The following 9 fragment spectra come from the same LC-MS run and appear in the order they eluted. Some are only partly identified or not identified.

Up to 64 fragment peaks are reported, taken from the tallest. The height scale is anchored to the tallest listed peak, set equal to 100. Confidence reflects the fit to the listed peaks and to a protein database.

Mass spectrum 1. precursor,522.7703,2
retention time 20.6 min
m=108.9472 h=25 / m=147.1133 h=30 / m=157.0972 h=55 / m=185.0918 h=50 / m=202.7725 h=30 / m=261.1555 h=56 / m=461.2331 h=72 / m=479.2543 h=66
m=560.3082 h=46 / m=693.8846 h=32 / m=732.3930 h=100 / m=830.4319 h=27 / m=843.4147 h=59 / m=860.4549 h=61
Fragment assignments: 147.1133 = y1 | 461.2331 = y4 | 560.3082 = y5 | 732.3930 = y7 | 860.4549 = y8 | 479.2543 = y9++ | 185.0918 = b2 | 843.4147 = y8-NH3 | 157.0972 = a2
Sequence: SPQTAVAQDK 0.98
Elemental formula: C43H73N13O17
Cleavages seen: 6 of 9
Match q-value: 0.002
Protein's organism: Hypsibius exemplaris
Stretches of unproven order: T4-A5, A7-D9

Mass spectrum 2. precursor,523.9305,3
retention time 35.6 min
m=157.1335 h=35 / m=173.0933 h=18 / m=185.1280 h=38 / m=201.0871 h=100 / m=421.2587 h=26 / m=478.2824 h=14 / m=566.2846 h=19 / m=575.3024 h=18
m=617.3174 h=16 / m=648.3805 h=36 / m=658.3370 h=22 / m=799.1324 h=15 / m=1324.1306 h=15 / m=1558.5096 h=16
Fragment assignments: 185.1280 = b2 | 421.2587 = b4 | 478.2824 = b5 | 648.3805 = b7 | 575.3024 = b11++ | 201.0871 = y2-H2O | 566.2846 = b11-H2O++ | 617.3174 = b12-NH3++ | 157.1335 = a2
Sequence: ALVHGVAKDEETTEA 0.85
Elemental formula: C66H108N18O26
Cleavages seen: 5 of 14
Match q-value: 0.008
Protein's organism: Hypsibius exemplaris
Stretches of unproven order: A1-L2, V3-H4, V6-A7, K8-E11, T12-A15

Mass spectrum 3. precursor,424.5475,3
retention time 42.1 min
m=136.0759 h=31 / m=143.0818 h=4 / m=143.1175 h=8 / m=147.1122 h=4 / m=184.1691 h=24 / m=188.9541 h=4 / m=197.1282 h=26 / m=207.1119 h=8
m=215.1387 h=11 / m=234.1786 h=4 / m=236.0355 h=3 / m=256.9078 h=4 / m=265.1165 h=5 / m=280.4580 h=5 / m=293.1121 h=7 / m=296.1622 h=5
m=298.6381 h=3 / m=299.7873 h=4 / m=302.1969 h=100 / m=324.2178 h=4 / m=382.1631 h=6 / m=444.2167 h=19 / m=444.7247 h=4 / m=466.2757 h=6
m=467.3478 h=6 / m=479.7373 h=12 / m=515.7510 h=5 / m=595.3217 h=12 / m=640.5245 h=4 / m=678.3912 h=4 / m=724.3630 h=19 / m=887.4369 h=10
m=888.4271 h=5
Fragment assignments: 147.1122 = y1 | 466.2757 = y3 | 595.3217 = y4 | 724.3630 = y5 | 887.4369 = y6 | 444.2167 = y6++ | 479.7373 = y7++ | 296.1622 = b3-H2O | 215.1387 = a2 | 136.0759 = imm Y
Sequence: EIAAYEEYRK 0.99
Elemental formula: C57H86N14O19
Cleavages seen: 6 of 9
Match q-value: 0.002
Protein's organism: Hypsibius exemplaris
Stretches of unproven order: E1-A3, Y8-R9

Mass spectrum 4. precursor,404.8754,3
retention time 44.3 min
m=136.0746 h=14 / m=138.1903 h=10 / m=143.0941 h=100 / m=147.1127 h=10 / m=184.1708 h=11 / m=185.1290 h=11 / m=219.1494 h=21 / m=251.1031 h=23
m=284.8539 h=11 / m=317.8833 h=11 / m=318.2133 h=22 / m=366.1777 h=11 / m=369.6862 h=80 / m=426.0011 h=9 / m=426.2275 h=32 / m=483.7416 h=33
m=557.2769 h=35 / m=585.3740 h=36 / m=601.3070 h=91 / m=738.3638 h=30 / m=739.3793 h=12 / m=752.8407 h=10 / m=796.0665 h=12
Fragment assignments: 601.3070 = y6 | 738.3638 = y7 | 369.6862 = y7++ | 426.2275 = y8++ | 483.7416 = y9++ | 557.2769 = y10++ | 219.1494 = a2 | 366.1777 = internal DLH
Sequence: VFDLHGNTGPR 0.98
Elemental formula: C53H81N17O16
Cleavages seen: 5 of 10
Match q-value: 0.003
Protein's organism: Hypsibius exemplaris
Stretches of unproven order: G6-R11

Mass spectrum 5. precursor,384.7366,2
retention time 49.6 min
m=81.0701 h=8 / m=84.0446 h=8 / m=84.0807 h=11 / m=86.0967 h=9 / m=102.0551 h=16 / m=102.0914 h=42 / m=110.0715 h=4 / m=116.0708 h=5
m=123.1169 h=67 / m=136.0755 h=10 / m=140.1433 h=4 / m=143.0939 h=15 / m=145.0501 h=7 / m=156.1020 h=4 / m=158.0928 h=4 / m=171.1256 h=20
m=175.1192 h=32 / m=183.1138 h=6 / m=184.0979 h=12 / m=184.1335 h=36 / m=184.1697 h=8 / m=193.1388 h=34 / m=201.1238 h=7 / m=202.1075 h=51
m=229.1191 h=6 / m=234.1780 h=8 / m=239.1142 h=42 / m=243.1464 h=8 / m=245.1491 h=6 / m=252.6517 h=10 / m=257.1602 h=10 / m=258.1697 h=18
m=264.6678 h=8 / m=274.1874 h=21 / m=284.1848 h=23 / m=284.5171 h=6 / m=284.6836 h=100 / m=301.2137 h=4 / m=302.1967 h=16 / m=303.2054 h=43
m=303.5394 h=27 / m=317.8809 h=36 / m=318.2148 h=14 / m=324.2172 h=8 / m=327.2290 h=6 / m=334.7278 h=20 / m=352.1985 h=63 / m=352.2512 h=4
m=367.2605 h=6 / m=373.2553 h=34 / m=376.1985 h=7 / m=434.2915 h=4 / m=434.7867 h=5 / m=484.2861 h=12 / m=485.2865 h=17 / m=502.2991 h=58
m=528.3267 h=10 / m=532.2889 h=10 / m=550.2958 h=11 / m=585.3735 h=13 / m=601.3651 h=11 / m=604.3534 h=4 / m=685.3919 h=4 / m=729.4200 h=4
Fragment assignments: none
Sequence: no confident match
Part of the spectrum fits: THIPTVEVVR (3+), giving 175.1192 = y1 | 239.1142 = b2 | 274.1874 = y2 | 352.1985 = b3 | 373.2553 = y3 | 502.2991 = y4 | 550.2958 = b5 | 601.3651 = y5

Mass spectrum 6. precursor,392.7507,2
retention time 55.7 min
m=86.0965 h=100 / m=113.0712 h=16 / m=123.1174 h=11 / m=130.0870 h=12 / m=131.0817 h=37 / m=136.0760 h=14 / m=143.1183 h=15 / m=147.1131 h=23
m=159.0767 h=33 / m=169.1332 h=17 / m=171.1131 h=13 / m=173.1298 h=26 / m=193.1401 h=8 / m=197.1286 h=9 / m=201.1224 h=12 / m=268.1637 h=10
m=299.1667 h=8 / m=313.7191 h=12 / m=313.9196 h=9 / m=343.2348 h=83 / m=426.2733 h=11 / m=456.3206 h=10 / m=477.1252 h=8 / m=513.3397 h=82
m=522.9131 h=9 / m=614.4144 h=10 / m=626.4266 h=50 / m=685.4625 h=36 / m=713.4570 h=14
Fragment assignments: 147.1131 = y1 | 343.2348 = y3 | 456.3206 = y4 | 513.3397 = y5 | 626.4266 = y6 | 313.7191 = y6++ | 713.4570 = y7 | 159.0767 = b2 | 130.0870 = y1-NH3 | 131.0817 = a2 | 143.1183 = internal LG-CO | 169.1332 = internal PV-CO | 171.1131 = internal LG | 173.1298 = internal SL-CO | 197.1286 = internal PV | 201.1224 = internal SL | 268.1637 = internal GLP | 86.0965 = imm L/I
Sequence: ASLGLPVK 0.95
Elemental formula: C36H65N9O10
Cleavages seen: 6 of 7
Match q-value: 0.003
Protein's organism: Hypsibius exemplaris
Stretches of unproven order: P6-V7

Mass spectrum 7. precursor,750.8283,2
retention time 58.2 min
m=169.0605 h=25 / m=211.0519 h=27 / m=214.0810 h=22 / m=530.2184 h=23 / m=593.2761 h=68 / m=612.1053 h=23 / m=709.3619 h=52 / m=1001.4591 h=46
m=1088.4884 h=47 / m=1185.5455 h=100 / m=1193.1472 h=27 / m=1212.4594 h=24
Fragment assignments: 1001.4591 = y8 | 1088.4884 = y9 | 1185.5455 = y10 | 593.2761 = y10++ | 169.0605 = b2-H2O
Sequence: EGEPSYESFQAEK 0.90
Elemental formula: C65H93N15O26
Cleavages seen: 3 of 12
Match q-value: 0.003
Protein's organism: Hypsibius exemplaris
Stretches of unproven order: E1-E3, Y6-K13

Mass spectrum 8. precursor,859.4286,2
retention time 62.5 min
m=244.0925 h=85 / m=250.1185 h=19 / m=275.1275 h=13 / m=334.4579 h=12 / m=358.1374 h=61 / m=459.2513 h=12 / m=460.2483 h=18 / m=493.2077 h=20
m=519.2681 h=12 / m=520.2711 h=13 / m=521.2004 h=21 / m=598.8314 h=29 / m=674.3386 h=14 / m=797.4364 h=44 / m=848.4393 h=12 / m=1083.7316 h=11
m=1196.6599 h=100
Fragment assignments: none
Sequence: unassigned

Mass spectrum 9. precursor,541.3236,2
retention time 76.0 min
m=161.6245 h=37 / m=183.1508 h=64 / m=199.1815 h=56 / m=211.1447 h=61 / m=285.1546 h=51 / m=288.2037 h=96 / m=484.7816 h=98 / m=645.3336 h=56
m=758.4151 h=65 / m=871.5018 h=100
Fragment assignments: 288.2037 = y2 | 645.3336 = y5 | 758.4151 = y6 | 871.5018 = y7 | 484.7816 = y8++ | 211.1447 = b2 | 183.1508 = a2
Sequence: LPLLQNDLR 0.95
Elemental formula: C48H84N14O14
Cleavages seen: 5 of 8
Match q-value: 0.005
Protein's organism: Hypsibius exemplaris
Stretches of unproven order: Q5-D7, L8-R9

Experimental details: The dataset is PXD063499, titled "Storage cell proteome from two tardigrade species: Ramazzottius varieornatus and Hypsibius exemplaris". Species in the dataset: Ramazzottius varieornatus and Hypsibius exemplaris. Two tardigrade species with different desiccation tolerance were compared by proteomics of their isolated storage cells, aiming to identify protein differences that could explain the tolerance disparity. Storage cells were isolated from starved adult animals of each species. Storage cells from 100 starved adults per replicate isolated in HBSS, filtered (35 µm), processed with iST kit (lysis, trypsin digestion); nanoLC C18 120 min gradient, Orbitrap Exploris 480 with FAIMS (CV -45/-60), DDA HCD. Recorded for this sample: material: storage cells; treatment: starved 48 h. Enzymatic digestion was performed using trypsin. Which instrument and fragmentation? Orbitrap Exploris 480 and HCD.